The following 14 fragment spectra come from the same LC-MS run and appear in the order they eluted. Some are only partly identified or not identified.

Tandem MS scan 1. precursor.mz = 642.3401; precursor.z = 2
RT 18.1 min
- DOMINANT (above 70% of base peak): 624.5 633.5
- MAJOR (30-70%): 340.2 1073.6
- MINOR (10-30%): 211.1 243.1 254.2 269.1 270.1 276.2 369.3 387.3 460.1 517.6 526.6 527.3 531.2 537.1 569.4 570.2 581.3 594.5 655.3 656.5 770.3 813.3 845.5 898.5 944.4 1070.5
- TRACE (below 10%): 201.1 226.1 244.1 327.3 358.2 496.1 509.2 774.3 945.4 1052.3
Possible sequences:
  PLEVAQDRNNK [very strong, 99%]
Mods: none; Molecular formula: C53H90N18O19; Measured neutral mass: 1282.666 Da
Matched peaks: 531.2 is y4, 774.3 is y6, 845.5 is y7, 944.4 is y8, 1073.6 is y9, 211.1 is b2, 340.2 is b3, 569.4 is b10^2+, 243.1 is y2-H2O, 358.2 is y3-NH3, 633.5 is precursor-H2O^2+, 945.4 is y8 13C

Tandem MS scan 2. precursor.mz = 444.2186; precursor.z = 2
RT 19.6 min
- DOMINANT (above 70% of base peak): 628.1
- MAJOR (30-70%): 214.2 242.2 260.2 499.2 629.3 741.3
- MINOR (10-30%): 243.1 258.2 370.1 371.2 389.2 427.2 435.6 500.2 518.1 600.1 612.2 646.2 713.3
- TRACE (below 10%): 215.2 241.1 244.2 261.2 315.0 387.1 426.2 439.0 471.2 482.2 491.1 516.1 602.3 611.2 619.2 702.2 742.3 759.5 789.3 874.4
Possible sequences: no reliable match
Measured neutral mass: 886.423 Da

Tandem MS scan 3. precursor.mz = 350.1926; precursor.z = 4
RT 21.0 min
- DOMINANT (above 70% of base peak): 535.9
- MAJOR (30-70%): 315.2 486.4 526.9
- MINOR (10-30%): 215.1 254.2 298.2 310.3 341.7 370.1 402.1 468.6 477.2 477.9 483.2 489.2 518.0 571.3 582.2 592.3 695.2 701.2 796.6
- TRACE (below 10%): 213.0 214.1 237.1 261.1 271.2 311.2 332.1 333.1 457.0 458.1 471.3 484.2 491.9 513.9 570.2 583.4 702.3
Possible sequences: unknown
Measured neutral mass: 1396.741 Da

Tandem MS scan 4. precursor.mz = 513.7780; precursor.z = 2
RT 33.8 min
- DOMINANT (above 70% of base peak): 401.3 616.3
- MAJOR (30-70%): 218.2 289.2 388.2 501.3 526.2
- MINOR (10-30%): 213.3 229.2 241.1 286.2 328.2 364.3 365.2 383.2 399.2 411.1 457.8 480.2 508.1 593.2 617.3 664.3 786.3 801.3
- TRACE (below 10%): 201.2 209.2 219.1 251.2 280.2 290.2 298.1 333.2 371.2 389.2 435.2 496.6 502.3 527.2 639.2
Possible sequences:
  E[Dehydrated]EGLDIVAAK [weak, 50%]
  EE[Dehydrated]GLDIVAAK [very weak, 35%]
These differ only in where the modification sits.
Measured neutral mass: 1025.541 Da
Matched peaks (best match): 218.2 is y2, 289.2 is y3, 388.2 is y4, 501.3 is y5, 251.2 is y5^2+, 616.3 is y6, 786.3 is y8, 241.1 is b2, 298.1 is b3, 411.1 is b4, 526.2 is b5, 639.2 is b6, 371.2 is y4-NH3, 280.2 is b3-H2O, 508.1 is b5-H2O, 383.2 is a4, 389.2 is y4 13C, 502.3 is y5 13C, 527.2 is b5 13C, 617.3 is y6 13C

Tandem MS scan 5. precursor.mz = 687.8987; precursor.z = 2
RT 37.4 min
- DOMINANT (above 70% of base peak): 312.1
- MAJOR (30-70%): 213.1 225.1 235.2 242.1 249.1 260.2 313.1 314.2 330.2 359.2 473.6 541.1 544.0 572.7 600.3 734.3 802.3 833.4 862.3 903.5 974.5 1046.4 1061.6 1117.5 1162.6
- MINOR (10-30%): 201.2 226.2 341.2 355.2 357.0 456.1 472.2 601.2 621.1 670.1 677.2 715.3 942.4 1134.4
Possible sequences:
  VITSATSN[Deamidated]GALVLK [strong, 90%]
Mods: deamidation on N8; Molecular formula: C60H107N15O21; Measured neutral mass: 1373.783 Da
Matched peaks: 260.2 is y2, 359.2 is y3, 600.3 is y6, 715.3 is y7, 802.3 is y8, 903.5 is y9, 974.5 is y10, 1061.6 is y11, 1162.6 is y12, 213.1 is b2, 314.2 is b3, 472.2 is b5, 242.1 is y2-H2O, 341.2 is y3-H2O

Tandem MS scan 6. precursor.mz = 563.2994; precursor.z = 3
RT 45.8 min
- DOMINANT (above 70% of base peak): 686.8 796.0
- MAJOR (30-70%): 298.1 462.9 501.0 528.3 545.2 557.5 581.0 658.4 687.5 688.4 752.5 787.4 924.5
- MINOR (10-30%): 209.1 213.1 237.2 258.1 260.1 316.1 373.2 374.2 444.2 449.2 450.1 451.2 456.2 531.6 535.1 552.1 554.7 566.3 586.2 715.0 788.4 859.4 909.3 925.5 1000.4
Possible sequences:
  PSMPDVHHVSLDLLK [very strong, 99%]
Mods: none; Molecular formula: C75H122N20O22S; Measured neutral mass: 1686.876 Da
Matched peaks: 260.1 is y2, 373.2 is y3, 688.4 is y6, 787.4 is y7, 924.5 is y8, 462.9 is y8^2+, 581.0 is y10^2+, 686.8 is y12^2+, 752.5 is y13^2+, 796.0 is y14^2+, 316.1 is b3, 528.3 is b5, 451.2 is b8^2+, 1000.4 is b9, 501.0 is b9^2+, 658.4 is b12^2+, 715.0 is b13^2+, 298.1 is b3-H2O, 535.1 is b10-H2O^2+, 557.5 is precursor-H2O^3+, 788.4 is y7 13C, 925.5 is y8 13C

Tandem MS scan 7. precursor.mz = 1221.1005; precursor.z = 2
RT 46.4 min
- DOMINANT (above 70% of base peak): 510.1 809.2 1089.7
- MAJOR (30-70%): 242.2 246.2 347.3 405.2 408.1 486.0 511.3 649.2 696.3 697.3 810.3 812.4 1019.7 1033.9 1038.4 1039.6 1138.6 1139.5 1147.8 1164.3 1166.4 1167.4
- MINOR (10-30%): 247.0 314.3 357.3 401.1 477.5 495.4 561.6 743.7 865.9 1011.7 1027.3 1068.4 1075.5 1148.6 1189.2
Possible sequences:
  LKDEYC[Carbamidomethyl]PFIHVLNDADYTVK picked at isotope +1 [strong, 95%]
  LKDEYC[Carbamidomethyl]PFIHVLN[Deamidated]DADYTVK [very weak, 5%]
The 1 Da shift has two readings: isotope or deamidation.
Mods: carbamidomethylation on C6; Molecular formula: C111H166N26O34S; Measured neutral mass: 2440.186 Da (M+1 peak)
Matched peaks (best match): 246.2 is y2, 347.3 is y3, 510.1 is y4, 696.3 is y6, 1038.4 is y9, 1164.3 is y19^2+, 242.2 is b2, 357.3 is b3, 486.0 is b4, 649.2 is b5, 809.2 is b6, 1166.4 is b9, 810.3 is b6 13C, 1039.6 is y9 13C

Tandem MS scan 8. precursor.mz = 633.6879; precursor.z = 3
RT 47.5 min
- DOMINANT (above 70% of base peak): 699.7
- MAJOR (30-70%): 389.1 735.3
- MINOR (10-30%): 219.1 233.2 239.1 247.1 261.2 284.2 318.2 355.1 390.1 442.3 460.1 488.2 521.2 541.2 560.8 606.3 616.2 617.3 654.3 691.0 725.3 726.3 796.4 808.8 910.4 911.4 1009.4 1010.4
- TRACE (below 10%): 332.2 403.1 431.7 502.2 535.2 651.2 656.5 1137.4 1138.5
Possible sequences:
  LAVFAPYQVNAALVSHAK [very strong, 99%]
Mods: none; Molecular formula: C89H139N23O23; Measured neutral mass: 1898.042 Da
Matched peaks: 355.1 is y3, 442.3 is y4, 541.2 is y5, 654.3 is y6, 725.3 is y7, 796.4 is y8, 910.4 is y9, 1009.4 is y10, 1137.4 is y11, 651.2 is y12^2+, 699.7 is y13^2+, 735.3 is y14^2+, 808.8 is y15^2+, 284.2 is b3, 502.2 is b5, 403.1 is a4

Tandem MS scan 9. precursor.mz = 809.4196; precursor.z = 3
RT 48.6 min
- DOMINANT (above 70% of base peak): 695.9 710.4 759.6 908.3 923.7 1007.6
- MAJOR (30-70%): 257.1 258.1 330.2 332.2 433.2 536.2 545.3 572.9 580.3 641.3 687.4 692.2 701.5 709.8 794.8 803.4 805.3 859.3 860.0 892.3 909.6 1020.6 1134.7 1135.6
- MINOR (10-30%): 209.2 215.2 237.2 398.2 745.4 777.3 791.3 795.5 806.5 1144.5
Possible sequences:
  RIQFFLSQNFHVAEQFTGQK picked at isotope +1 [strong, 90%]
Mods: none; Molecular formula: C112H165N31O30; Measured neutral mass: 2425.237 Da (M+1 peak)
Matched peaks: 332.2 is y3, 433.2 is y4, 580.3 is y5, 908.3 is y8, 1007.6 is y9, 1144.5 is y10, 572.9 is y10^2+, 398.2 is b3, 545.3 is b4, 692.2 is b5, 805.3 is b6, 892.3 is b7, 1020.6 is b8, 1134.7 is b9, 641.3 is b10^2+, 709.8 is b11^2+, 759.6 is b12^2+, 794.8 is b13^2+, 859.3 is b14^2+, 923.7 is b15^2+, 257.1 is y2-H2O, 777.3 is a6, 803.4 is precursor-H2O^3+, 806.5 is b6 13C, 1135.6 is b9 13C

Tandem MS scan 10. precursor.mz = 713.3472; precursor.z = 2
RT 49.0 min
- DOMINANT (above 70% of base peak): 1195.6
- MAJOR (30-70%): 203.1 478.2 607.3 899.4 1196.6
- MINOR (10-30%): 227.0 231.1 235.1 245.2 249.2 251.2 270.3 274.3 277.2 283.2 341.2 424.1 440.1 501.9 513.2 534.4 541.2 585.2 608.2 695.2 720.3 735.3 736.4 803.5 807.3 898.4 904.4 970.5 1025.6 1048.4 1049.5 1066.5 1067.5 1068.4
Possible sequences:
  VMFDGS[Dehydrated]SIEGFVR [weak, 45%]
  VMFD[Dehydrated]GSSIEGFVR [weak, 40%]
  other [very weak, 15%]
These differ only in where the modification sits.
Measured neutral mass: 1424.680 Da
Matched peaks (best match): 274.3 is y2, 478.2 is y4, 607.3 is y5, 720.3 is y6, 807.3 is y7, 1048.4 is y10, 1195.6 is y11, 231.1 is b2, 203.1 is a2, 608.2 is y5 13C, 1049.5 is y10 13C, 1196.6 is y11 13C

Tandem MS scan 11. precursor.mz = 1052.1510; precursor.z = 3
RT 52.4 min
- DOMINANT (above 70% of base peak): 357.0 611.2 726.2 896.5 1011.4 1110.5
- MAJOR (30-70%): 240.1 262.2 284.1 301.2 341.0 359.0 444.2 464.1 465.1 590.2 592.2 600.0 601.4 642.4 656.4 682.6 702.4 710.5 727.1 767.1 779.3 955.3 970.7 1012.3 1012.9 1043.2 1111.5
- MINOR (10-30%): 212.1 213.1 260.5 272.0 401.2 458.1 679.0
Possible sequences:
  NPENYHAEVEQASFGTGVLVDGLDFSDDK picked at isotope +1 [strong, 90%]
Mods: none; Molecular formula: C137H201N35O51; Measured neutral mass: 3153.431 Da (M+1 peak)
Matched peaks: 262.2 is y2, 464.1 is y4, 611.2 is y5, 726.2 is y6, 896.5 is y8, 1011.4 is y9, 1110.5 is y10, 212.1 is b2, 341.0 is b3, 955.3 is b8, 656.4 is b11^2+, 727.1 is y6 13C, 1012.3 is y9 13C, 1111.5 is y10 13C

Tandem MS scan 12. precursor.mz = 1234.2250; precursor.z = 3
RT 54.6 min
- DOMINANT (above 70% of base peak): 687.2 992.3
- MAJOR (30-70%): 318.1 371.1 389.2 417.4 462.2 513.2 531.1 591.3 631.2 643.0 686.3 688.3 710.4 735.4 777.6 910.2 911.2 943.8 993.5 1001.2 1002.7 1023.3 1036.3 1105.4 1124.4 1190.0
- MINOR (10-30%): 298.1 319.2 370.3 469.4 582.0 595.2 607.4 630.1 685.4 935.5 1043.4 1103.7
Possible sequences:
  ELNHLTSDIFEQNGESPYGVC[Carbamidomethyl]GM[Oxidation]IGGTWEWTR picked at isotope +1 [moderate, 80%]
  ELNHLTSDIFEQN[Deamidated]GESPYGVC[Carbamidomethyl]GM[Oxidation]IGGTWEWTR [very weak, 10%]
The 1 Da shift has two readings: isotope or deamidation.
Measured neutral mass: 3699.653 Da (M+1 peak)
Matched peaks (best match): 462.2 is y3, 591.3 is y4, 935.5 is y7, 992.3 is y8, 1105.4 is y9, 735.4 is y12^2+, 943.8 is y16^2+, 607.4 is b5, 910.2 is b8, 1023.3 is b9, 993.5 is y8 13C

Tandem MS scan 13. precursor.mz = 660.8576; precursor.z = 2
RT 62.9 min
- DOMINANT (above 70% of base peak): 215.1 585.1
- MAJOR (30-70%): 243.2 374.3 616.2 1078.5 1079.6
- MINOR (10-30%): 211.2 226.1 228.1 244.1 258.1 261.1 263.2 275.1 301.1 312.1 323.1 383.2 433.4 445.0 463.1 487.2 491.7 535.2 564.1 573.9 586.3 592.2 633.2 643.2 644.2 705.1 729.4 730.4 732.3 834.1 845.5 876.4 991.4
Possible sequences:
  IESDFIEIVQK [very strong, 99%]
Mods: none; Molecular formula: C60H97N13O20; Measured neutral mass: 1319.701 Da
Matched peaks: 275.1 is y2, 374.3 is y3, 487.2 is y4, 616.2 is y5, 729.4 is y6, 876.4 is y7, 991.4 is y8, 1078.5 is y9, 243.2 is b2, 445.0 is b4, 592.2 is b5, 705.1 is b6, 258.1 is y2-NH3, 312.1 is b3-H2O, 215.1 is a2, 730.4 is y6 13C, 1079.6 is y9 13C

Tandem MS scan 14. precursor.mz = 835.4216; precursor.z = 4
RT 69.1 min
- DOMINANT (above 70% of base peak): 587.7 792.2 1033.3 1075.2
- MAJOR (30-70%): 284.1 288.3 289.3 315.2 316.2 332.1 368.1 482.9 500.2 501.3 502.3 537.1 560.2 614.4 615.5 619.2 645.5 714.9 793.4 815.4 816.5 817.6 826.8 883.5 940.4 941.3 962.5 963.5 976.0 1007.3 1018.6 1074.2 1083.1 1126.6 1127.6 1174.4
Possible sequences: unknown
Measured neutral mass: 3337.657 Da

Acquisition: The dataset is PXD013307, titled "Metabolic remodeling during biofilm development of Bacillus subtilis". Species of origin: Bacillus subtilis subsp. subtilis NCIB 3610 = ATCC 6051 = DSM 10. Sample details: strain: NCIB 3610; material: pellicle biofilm cells; time: 32 h. Protease used: trypsin. The technique used to fragment the peptides was HCD. Fragment masses are of low resolution, good to about 0.5 m/z.